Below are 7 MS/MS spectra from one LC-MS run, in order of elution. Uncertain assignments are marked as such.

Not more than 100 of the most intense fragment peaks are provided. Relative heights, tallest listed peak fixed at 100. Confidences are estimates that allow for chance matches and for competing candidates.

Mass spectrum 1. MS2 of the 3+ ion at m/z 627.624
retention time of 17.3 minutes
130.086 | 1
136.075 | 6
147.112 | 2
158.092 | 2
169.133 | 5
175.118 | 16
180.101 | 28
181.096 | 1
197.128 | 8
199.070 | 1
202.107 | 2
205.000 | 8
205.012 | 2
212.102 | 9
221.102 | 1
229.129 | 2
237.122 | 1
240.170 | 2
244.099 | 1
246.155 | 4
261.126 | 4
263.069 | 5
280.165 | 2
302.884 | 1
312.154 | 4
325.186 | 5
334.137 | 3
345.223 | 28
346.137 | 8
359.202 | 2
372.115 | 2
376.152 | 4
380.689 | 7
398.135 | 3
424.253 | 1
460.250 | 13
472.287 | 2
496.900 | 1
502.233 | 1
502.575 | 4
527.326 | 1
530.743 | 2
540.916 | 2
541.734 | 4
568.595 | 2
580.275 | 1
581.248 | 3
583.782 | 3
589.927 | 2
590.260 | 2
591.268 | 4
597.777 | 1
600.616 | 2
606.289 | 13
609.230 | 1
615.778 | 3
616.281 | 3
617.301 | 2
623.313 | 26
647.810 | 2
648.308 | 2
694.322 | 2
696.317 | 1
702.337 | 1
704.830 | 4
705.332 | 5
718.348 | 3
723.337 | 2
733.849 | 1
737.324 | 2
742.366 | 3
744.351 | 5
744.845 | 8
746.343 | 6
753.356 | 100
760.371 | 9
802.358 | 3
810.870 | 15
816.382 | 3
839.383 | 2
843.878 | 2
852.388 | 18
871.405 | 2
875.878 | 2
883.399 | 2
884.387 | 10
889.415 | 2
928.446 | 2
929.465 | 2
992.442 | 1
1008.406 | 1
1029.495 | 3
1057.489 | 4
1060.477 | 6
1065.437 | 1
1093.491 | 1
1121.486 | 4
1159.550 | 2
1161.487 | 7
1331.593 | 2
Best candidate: no peptide assigned

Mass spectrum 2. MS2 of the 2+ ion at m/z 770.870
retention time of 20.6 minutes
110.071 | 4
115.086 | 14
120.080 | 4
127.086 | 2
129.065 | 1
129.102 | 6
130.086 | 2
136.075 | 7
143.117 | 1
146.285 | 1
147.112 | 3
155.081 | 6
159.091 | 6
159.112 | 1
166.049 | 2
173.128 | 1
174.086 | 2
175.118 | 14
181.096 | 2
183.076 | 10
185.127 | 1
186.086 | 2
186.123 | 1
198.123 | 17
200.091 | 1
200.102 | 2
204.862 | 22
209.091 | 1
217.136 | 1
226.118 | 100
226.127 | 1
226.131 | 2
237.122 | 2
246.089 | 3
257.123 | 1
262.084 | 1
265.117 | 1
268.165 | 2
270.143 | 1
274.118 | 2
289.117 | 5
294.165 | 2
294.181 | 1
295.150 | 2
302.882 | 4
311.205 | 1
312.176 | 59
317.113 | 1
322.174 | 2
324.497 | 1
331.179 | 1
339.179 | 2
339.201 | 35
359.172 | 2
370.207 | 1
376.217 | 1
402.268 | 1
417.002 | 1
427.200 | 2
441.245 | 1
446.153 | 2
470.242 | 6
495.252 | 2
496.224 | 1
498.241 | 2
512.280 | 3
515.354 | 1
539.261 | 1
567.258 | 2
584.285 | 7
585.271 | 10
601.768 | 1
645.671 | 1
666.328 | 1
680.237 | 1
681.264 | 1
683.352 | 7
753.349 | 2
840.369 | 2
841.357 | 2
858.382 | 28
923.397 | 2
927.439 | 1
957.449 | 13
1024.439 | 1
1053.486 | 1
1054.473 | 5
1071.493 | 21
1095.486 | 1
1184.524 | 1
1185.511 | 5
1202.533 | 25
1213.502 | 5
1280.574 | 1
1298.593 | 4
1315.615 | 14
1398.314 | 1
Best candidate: [Delta:H(2)C(2)]-AQIMNVSWSADHR
Confidence: 85%
Matched peaks: 175.118 -> y1, 312.176 -> y2, 427.200 -> y3, 498.241 -> y4, 585.271 -> y5, 858.382 -> y7, 957.449 -> y8, 1071.493 -> y9, 1202.533 -> y10, 601.768 -> y10²⁺, 1315.615 -> y11, 226.118 -> b2, 339.201 -> b3, 470.242 -> b4, 584.285 -> b5, 683.352 -> b6, 294.165 -> y2-H2O, 295.150 -> y2-NH3, 840.369 -> y7-H2O, 841.357 -> y7-NH3, 1053.486 -> y9-H2O, 1054.473 -> y9-NH3, 1184.524 -> y10-H2O, 1185.511 -> y10-NH3, 1298.593 -> y11-NH3, 209.091 -> b2-NH3, 322.174 -> b3-NH3, 567.258 -> b5-NH3, 666.328 -> b6-NH3, 198.123 -> a2, 311.205 -> a3, 246.089 -> int. MN, 274.118 -> int. SW, 359.172 -> int. IMN, 110.071 -> imm. H, 159.091 -> imm. W

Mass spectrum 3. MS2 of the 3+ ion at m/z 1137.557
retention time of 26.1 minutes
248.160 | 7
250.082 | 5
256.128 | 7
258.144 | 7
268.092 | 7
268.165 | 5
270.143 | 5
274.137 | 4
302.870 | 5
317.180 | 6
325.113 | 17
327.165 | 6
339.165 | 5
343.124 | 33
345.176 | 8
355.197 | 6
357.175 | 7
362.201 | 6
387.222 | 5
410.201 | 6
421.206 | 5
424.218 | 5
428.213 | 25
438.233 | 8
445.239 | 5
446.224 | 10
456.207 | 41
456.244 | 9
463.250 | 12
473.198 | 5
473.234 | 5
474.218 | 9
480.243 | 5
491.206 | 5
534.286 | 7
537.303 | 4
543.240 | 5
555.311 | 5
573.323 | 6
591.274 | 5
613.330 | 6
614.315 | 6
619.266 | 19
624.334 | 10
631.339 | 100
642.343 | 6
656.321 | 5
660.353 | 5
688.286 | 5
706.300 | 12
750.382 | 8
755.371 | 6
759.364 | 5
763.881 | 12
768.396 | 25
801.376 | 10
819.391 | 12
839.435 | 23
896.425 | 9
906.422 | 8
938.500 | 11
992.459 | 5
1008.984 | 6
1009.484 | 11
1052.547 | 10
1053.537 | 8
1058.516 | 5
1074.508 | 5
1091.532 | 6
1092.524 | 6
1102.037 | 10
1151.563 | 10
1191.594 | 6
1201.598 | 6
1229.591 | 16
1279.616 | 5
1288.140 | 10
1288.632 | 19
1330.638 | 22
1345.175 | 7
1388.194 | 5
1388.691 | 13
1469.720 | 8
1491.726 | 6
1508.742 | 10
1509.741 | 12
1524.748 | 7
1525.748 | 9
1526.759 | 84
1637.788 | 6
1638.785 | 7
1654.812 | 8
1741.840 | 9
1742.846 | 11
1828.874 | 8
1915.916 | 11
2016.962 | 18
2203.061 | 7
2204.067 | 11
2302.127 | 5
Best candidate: no peptide assigned

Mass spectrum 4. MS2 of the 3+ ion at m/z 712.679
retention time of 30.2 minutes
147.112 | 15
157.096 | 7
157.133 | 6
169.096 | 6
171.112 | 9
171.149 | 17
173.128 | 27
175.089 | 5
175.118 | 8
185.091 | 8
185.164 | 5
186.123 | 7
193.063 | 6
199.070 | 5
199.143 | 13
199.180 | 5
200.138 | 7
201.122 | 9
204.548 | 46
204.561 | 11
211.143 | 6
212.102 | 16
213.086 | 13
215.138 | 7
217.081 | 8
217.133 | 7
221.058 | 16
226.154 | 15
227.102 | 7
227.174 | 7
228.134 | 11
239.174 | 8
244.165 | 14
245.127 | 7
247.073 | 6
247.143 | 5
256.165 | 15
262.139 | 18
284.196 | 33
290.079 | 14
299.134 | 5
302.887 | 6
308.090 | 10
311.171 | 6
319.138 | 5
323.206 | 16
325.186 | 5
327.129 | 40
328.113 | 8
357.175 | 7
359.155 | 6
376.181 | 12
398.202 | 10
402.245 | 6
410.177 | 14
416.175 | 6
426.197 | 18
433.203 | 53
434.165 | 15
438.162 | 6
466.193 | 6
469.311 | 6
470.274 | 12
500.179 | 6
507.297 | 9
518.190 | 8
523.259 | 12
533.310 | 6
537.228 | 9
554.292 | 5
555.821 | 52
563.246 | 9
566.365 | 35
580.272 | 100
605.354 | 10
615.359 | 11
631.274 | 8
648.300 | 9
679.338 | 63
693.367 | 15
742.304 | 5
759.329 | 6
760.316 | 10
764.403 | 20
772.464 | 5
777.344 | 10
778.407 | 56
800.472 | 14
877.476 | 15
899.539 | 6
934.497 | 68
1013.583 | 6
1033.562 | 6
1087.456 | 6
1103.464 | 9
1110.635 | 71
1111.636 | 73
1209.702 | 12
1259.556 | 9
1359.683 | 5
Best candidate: GM[Dioxidation]SLNLEPDNVGVVVFGNDK
Confidence: 85%
Matched peaks: 147.112 -> y1, 262.139 -> y2, 376.181 -> y3, 433.203 -> y4, 580.272 -> y5, 679.338 -> y6, 778.407 -> y7, 877.476 -> y8, 934.497 -> y9, 1033.562 -> y10, 1359.683 -> y13, 221.058 -> b2, 308.090 -> b3, 648.300 -> b6, 777.344 -> b7, 1103.464 -> b10, 1259.556 -> b12, 359.155 -> y3-NH3, 416.175 -> y4-NH3, 563.246 -> y5-NH3, 290.079 -> b3-H2O, 518.190 -> b5-NH3, 631.274 -> b6-NH3, 759.329 -> b7-H2O, 760.316 -> b7-NH3, 193.063 -> a2, 256.165 -> int. VGV, 319.138 -> int. FGN, 327.129 -> int. PDN, 357.175 -> int. NLE, 426.197 -> int. PDNV, 434.165 -> int. FGND

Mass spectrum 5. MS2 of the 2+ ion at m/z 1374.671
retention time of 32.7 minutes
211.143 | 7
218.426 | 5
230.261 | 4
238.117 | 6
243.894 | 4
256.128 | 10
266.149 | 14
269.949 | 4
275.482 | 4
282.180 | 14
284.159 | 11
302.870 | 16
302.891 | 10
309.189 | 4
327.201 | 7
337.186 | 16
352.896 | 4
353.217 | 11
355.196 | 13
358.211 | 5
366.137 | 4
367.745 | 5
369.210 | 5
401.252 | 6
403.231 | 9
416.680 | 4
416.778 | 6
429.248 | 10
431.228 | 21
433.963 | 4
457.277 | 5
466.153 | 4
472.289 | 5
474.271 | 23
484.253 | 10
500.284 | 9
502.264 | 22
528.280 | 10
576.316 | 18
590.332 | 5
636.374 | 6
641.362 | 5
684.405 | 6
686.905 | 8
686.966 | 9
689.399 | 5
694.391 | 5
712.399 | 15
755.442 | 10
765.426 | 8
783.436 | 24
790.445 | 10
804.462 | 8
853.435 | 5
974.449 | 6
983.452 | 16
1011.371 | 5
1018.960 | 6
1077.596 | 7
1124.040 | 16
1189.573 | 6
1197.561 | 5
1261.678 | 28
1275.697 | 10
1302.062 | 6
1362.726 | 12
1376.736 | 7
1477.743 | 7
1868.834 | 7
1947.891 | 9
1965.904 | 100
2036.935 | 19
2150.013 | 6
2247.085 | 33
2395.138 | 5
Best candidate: APSVFPLAPC[Propionamide]C[Carbamidomethyl]GDTPSSTVTLGC[Carbamidomethyl]LVK
Confidence: 70%
Matched peaks: 576.316 -> y5, 689.399 -> y6, 790.445 -> y7, 1077.596 -> y10, 1261.678 -> y12, 1362.726 -> y13, 1477.743 -> y14, 1868.834 -> y17, 1965.904 -> y18, 983.452 -> y18²⁺, 2036.935 -> y19, 2150.013 -> y20, 2247.085 -> y21, 1124.040 -> y21²⁺, 1197.561 -> y22²⁺, 256.128 -> b3, 355.196 -> b4, 502.264 -> b5, 712.399 -> b7, 783.436 -> b8, 1947.891 -> y18-H2O, 974.449 -> y18-H2O²⁺, 238.117 -> b3-H2O, 337.186 -> b4-H2O, 484.253 -> b5-H2O, 694.391 -> b7-H2O, 765.426 -> b8-H2O, 327.201 -> a4, 474.271 -> a5, 684.405 -> a7, 755.442 -> a8, 211.143 -> int. PL, 266.149 -> int. PSV-H2O, 282.180 -> int. PLA, 284.159 -> int. PSV, 358.211 -> int. FPL, 429.248 -> int. FPLA, 431.228 -> int. PSVF, 457.277 -> int. VFPL, 528.280 -> int. PSVFP, 641.362 -> int. PSVFPL

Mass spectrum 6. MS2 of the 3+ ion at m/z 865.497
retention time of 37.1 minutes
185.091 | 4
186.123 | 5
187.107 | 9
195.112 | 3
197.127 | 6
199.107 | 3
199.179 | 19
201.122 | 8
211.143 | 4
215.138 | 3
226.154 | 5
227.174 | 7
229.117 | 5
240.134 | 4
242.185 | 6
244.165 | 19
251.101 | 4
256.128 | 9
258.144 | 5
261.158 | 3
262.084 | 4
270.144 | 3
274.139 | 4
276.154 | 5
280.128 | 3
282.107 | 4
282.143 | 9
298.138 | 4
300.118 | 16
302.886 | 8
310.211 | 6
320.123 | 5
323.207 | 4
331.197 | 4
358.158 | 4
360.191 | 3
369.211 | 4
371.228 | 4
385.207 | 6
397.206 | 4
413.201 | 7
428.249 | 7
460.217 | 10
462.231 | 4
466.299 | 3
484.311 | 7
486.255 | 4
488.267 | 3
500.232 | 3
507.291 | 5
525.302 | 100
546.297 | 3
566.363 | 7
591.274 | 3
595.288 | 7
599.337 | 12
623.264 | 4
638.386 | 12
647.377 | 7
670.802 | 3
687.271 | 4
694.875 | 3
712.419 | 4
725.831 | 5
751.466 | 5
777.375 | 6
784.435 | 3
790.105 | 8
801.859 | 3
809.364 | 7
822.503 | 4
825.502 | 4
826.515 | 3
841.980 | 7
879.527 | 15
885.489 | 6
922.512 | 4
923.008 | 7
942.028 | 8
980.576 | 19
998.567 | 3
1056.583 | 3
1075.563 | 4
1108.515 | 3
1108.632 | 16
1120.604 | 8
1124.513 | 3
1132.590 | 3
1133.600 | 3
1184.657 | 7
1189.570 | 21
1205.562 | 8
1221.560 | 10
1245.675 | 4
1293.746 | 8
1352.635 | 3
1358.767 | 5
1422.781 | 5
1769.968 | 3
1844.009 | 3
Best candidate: ILKEDILSFLEK[Carbamidomethyl]QTGAILPPSPK
Confidence: 90%
Matched peaks: 244.165 -> y2, 331.197 -> y3, 428.249 -> y4, 525.302 -> y5, 638.386 -> y6, 751.466 -> y7, 822.503 -> y8, 879.527 -> y9, 980.576 -> y10, 1108.632 -> y11, 1293.746 -> y12, 647.377 -> y12²⁺, 1422.781 -> y13, 841.980 -> y15²⁺, 1769.968 -> y16, 885.489 -> y16²⁺, 942.028 -> y17²⁺, 998.567 -> y18²⁺, 1120.604 -> y20²⁺, 1184.657 -> y21²⁺, 790.105 -> y21³⁺, 227.174 -> b2, 484.311 -> b4, 599.337 -> b5, 712.419 -> b6, 825.502 -> b7, 1844.009 -> b16, 922.512 -> b16²⁺, 226.154 -> y2-H2O, 507.291 -> y5-H2O, 466.299 -> b4-H2O, 199.179 -> a2, 185.091 -> int. PS, 195.112 -> int. PP, 201.122 -> int. LS, 211.143 -> int. LP, 229.117 -> int. DI, 240.134 -> int. KE-H2O, 242.185 -> int. LK, 258.144 -> int. KE, 261.158 -> int. FL, 282.143 -> int. PPS, 358.158 -> int. EDI, 371.228 -> int. LKE, 486.255 -> int. LKED, 923.008 -> b16²⁺ 13C

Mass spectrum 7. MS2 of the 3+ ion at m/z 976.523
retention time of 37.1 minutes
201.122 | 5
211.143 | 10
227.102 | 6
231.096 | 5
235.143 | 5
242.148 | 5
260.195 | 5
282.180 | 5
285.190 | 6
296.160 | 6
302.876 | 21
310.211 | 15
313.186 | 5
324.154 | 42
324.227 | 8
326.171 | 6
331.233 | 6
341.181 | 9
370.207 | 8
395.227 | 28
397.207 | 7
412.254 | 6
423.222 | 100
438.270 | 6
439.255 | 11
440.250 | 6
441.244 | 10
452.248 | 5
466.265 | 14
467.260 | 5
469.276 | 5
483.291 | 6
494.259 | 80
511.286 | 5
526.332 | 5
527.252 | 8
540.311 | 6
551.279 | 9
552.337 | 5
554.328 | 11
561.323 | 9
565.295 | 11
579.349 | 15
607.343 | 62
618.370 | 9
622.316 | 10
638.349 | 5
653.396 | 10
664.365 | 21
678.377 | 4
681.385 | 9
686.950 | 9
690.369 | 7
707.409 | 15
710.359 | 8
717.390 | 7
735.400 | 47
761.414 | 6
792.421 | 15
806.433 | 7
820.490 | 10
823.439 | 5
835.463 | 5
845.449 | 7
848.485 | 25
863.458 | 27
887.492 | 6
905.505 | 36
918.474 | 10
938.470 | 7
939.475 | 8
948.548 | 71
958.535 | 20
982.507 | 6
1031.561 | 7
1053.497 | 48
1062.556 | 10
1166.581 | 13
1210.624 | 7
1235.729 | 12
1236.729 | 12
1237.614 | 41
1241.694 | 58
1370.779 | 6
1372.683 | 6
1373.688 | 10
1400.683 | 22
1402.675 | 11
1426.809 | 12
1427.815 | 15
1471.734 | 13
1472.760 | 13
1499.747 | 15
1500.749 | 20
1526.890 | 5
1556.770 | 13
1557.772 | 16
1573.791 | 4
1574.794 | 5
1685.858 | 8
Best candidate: RLYYNLDDIAYVGKPLIDIETEALK isolated at M+2
Confidence: 99%
Matched peaks: 260.195 -> y2, 331.233 -> y3, 561.323 -> y5, 690.369 -> y6, 918.474 -> y8, 1031.561 -> y9, 1241.694 -> y11, 1426.809 -> y13, 710.359 -> b5, 823.439 -> b6, 938.470 -> b7, 1053.497 -> b8, 527.252 -> b8²⁺, 1166.581 -> b9, 1237.614 -> b10, 1400.683 -> b11, 1499.747 -> b12, 1556.770 -> b13, 1372.683 -> a11, 285.190 -> int. VGK, 324.227 -> int. PLI, 439.255 -> int. PLID, 552.337 -> int. PLIDI, 939.475 -> b7 13C, 1373.688 -> a11 13C, 1427.815 -> y13 13C, 1500.749 -> b12 13C, 1557.772 -> b13 13C

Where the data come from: Taxon: Mus musculus. The sample: genotype: wild type; treatment: anti-DBT antibody pull-down. Digestion enzyme: trypsin. Instrument and fragmentation method: Q Exactive, HCD.